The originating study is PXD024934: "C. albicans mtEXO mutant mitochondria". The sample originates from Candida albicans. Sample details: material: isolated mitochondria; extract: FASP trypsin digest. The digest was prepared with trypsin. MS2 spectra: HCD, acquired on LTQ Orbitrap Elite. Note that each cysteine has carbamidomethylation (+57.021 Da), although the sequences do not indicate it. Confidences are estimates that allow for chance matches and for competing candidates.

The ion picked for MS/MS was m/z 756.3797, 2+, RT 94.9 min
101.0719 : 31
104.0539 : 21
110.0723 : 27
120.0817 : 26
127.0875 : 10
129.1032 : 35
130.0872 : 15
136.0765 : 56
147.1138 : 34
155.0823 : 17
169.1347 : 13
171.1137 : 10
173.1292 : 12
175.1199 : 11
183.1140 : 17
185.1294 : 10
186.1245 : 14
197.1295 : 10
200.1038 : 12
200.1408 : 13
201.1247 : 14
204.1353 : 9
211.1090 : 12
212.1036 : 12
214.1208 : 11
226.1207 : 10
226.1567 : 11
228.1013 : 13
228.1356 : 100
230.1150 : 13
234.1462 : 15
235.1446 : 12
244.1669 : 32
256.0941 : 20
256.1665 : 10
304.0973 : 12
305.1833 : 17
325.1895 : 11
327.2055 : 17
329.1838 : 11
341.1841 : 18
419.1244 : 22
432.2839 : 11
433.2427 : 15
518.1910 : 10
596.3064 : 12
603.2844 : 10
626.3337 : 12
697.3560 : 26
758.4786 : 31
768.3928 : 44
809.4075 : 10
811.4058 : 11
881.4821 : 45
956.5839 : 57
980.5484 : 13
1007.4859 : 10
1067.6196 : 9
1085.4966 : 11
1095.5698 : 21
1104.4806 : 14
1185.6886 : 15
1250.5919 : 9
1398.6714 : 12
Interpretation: no peptide assigned
Observed mass: 1510.745 Da